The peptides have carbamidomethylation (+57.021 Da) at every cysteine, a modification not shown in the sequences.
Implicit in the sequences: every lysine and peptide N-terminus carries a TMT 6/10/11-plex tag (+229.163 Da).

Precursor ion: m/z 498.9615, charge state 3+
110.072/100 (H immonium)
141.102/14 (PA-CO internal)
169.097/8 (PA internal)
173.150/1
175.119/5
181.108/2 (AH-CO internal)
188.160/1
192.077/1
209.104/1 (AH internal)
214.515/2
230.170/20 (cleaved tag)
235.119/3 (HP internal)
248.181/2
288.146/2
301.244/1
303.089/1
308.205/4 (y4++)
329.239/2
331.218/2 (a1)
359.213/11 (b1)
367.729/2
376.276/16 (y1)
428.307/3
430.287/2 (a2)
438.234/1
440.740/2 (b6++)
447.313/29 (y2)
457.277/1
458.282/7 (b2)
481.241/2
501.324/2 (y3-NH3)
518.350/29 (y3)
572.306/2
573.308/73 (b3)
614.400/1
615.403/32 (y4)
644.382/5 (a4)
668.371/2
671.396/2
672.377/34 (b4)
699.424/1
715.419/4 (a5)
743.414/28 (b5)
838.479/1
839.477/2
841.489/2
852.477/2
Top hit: EVDVAHPAAK
Confidence: 0.99
Formula: C61[13C]8H113N15[15N]2O19
Calculated mass: 1493.8608 Da
Precursor error: +1.3 ppm
Matched intensity: 91%
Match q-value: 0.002
Protein: T-complex protein 1 subunit gamma (PF3D7_1229500, Q8I5C4)
Organism: Plasmodium falciparum

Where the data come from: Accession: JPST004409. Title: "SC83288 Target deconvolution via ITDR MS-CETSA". Sample from Plasmodium falciparum. Sample conditions: run type: fraction series; material: live cells; treatment: SC83288 dose series and vehicle (DMSO); thermal challenge temperature: 37 °C; TMT channels: 10-point SC83288 concentration range and DMSO; fraction: 8. Proteolytic enzyme: trypsin. Precursors were fragmented using HCD; instrument: Q Exactive.